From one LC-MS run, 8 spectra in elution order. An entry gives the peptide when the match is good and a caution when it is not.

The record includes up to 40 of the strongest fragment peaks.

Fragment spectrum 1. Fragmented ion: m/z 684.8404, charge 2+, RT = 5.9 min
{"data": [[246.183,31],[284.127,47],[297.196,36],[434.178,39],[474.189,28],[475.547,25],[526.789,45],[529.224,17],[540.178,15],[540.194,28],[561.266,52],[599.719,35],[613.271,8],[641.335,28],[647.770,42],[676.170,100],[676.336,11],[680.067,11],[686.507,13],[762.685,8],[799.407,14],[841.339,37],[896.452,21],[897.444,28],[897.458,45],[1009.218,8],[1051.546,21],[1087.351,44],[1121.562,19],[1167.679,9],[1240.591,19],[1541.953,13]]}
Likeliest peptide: KTQDPAKAPNSPD, high
Chemical formula: C57H93N17O22 | Monoisotopic mass: 1367.6681 Da | Bonds covered: 6 of 12
Fragment assignments:
529.224  y5
799.407  y8
896.452  y9
1240.591  y12
641.335  b6
1051.546  b10
561.266  y11-18^2
1121.562  b11-17
676.336  parent-17^2
284.127  int(DPA)
297.196  int(PAK)

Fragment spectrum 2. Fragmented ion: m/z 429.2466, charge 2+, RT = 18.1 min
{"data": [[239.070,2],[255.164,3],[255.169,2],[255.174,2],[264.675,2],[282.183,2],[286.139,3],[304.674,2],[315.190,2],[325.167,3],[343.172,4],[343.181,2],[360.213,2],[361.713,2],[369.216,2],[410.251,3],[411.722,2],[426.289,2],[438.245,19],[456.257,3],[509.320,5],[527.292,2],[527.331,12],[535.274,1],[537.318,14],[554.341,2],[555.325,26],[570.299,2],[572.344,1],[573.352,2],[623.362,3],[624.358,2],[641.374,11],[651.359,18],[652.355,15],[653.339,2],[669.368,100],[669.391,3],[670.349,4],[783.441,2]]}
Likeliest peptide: EGRLVNLG, moderate
Fragment assignments:
343.172  b3
456.257  b4
555.325  b5
669.368  b6
286.139  y3-17
325.167  b3-18
438.245  b4-18
537.318  b5-18
651.359  b6-18
527.331  a5
641.374  a6

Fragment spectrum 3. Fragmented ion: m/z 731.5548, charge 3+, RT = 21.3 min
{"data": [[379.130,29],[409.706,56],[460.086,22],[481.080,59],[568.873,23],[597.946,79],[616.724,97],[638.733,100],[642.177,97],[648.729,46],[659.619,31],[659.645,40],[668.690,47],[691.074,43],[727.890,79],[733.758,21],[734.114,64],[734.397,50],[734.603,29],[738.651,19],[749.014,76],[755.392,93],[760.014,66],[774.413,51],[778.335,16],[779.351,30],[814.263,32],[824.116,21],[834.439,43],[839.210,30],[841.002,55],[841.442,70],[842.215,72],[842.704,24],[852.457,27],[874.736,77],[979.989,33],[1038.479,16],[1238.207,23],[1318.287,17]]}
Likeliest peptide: not identified

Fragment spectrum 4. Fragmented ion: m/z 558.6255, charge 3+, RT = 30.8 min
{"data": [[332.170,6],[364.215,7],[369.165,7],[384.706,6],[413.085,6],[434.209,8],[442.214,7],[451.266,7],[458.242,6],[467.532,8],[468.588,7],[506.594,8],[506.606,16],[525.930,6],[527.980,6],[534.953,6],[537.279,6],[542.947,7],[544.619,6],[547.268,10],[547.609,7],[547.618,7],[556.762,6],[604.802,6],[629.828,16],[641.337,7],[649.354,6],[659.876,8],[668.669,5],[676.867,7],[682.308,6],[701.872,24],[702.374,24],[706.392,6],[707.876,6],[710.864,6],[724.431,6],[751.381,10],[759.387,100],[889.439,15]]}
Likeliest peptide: GVDKRTQFWRYFA, high
Chemical formula: C79H112N22O19 | Monoisotopic mass: 1672.8474 Da | Bonds covered: 3 of 12
Fragment assignments:
889.439  y6
701.872  y10^2
759.387  y11^2
506.594  y11^3
384.706  b7-17^2
458.242  b8-17^2
710.864  b11-17^2
702.374  y10^2+i

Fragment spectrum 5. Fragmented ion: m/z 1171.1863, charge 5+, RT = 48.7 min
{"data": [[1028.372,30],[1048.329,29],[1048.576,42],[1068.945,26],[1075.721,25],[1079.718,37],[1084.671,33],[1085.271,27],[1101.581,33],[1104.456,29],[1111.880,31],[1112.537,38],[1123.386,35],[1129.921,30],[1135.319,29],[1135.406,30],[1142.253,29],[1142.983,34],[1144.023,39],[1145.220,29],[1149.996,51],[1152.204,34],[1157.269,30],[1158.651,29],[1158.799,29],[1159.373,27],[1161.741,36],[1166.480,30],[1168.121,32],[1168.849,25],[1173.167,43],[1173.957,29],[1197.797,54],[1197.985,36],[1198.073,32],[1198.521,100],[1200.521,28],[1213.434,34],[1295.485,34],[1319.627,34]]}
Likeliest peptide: unassigned

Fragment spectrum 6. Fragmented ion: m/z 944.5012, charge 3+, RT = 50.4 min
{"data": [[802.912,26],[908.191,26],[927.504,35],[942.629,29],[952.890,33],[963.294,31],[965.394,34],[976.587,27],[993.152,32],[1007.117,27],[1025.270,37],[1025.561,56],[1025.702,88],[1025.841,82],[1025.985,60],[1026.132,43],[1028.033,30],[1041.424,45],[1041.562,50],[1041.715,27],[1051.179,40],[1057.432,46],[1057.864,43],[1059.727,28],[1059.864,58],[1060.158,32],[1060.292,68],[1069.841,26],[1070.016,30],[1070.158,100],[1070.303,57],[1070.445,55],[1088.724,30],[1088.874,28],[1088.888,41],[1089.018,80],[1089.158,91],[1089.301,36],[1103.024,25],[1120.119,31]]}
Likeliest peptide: none found

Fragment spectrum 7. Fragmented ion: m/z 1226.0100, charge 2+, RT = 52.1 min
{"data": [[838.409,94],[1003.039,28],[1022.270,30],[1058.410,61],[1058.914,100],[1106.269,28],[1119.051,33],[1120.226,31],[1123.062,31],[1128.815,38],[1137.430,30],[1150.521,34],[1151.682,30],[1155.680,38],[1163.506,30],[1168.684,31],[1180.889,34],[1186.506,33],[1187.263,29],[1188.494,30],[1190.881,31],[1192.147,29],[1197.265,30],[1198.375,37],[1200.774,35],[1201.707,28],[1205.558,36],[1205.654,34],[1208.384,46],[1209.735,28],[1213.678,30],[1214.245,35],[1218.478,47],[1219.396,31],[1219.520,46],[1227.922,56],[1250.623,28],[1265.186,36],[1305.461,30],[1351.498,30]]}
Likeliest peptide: not identified

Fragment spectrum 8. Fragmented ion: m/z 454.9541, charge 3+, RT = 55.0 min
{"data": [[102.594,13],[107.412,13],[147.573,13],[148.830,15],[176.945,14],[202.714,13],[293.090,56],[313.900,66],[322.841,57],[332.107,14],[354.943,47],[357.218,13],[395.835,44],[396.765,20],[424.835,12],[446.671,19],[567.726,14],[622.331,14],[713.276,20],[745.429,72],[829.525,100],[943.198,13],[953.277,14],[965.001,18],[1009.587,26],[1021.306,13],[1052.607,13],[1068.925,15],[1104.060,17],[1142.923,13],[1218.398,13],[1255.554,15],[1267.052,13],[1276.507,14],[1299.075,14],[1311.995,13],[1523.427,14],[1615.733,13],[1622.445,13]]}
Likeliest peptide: not identified

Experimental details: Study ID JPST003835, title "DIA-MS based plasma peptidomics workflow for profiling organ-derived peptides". Species of origin: Mus musculus. The study builds a DIA-MS peptidomics workflow for mouse plasma, using organ-derived peptides to make empirical spectral libraries. Peptide extracts from plasma and eleven organs were acquired by DDA and DIA, used to build libraries, and then applied to plasma DIA data. The sample: material: liver; extract: endogenous peptide extract. A protease was not used on the sample before the peptides were measured. Mass spectrometer: timsTOF HT.